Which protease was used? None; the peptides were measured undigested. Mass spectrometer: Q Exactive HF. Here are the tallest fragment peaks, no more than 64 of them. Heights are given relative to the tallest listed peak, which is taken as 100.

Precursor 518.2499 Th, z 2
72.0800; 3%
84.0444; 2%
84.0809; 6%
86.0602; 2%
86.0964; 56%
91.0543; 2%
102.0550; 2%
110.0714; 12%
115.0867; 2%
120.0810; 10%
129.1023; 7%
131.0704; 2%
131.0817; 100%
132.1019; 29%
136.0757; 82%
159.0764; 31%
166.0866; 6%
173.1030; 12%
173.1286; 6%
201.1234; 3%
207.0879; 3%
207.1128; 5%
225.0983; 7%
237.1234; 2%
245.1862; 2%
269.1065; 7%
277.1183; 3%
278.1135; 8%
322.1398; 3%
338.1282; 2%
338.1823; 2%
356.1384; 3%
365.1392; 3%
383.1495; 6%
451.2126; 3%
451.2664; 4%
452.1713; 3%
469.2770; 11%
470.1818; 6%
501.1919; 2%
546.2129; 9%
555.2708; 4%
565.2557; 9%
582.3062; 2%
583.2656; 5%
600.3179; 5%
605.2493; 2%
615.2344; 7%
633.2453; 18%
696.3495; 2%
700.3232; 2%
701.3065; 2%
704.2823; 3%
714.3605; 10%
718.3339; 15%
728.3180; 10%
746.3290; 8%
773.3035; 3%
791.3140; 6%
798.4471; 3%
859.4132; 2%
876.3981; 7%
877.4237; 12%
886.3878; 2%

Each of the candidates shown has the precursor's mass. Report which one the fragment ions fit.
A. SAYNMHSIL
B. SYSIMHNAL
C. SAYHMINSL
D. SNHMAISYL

A fits best. b and y ions matched: 10 for A, 3 for B, 5 for C and 2 for D.

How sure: near certain
Annotation:
- immonium L/I, 86.0964
- immonium H, 110.0714
- a2+, 131.0817
- y1+, 132.1019
- immonium Y, 136.0757
- b2+, 159.0764
- internal SI-CO, 173.1286
- internal SI, 201.1234
- internal HS-H2O, 207.0879
- internal HS, 225.0983
- y2+, 245.1862
- internal MH, 269.1065
- internal YN, 278.1135
- b3+, 322.1398
- internal MHS-H2O, 338.1282
- internal HSI, 338.1823
- internal MHS, 356.1384
- internal NMH, 383.1495
- y4-H2O+, 451.2664
- y4+, 469.2770
- internal NMHS, 470.1818
- internal YNMH, 546.2129
- y5-H2O+, 582.3062
- y5+, 600.3179
- y6-H2O+, 696.3495
- b6+, 704.2823
- y6+, 714.3605
- b7-H2O+, 773.3035
- b7+, 791.3140
- y7-H2O+, 859.4132
- y7+, 877.4237
- b8-H2O+, 886.3878